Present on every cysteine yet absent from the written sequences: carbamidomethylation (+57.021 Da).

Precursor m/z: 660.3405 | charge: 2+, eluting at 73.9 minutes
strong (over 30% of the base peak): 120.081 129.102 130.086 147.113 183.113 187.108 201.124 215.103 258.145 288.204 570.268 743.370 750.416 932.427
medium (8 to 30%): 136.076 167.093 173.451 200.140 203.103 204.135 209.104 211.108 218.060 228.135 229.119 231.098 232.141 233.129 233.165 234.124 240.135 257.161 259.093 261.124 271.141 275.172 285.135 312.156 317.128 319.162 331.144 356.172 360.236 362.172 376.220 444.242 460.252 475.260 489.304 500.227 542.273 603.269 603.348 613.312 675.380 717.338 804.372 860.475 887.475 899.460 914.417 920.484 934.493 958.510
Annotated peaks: imm(F) (120.081); y1-H2O (129.102); y1-NH3 (130.086); y1 (147.113); a2 (187.108); b2 (215.103); y2-H2O (257.161); y2-NH3 (258.145); y2 (275.172); internal FAH (356.172); b3 (362.172); y7^2 (444.242); internal HFSQ (500.227); a5 (542.273); b5 (570.268); y5 (603.348); b6 (717.338); y6 (750.416); b7 (804.372); y7 (887.475); b8-H2O (914.417); b8 (932.427); y8 (958.510)
Top hit: DVFAHFSQIQK
Certainty: 99%
Molecular formula: C61H90N16O17; Calculated monoisotopic mass: 1318.6670 Da; Error: -0.4 ppm; Share of listed intensity explained: 49%; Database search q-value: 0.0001; Source protein: Cold-shock DNA-binding domain protein (cspE, D5RFU1); Position in protein: 29-39; Protein's organism: Fusobacterium nucleatum

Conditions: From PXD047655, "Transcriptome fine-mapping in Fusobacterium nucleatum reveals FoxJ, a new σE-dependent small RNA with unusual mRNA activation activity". The sample under study is from Fusobacterium nucleatum subsp. nucleatum ATCC 23726. Sample conditions: strain: ATCC 23726; material: cells; genome: NZ_CP028109.1. The peptides result from digestion with trypsin. Note that the data were acquired on Orbitrap Fusion with HCD fragmentation.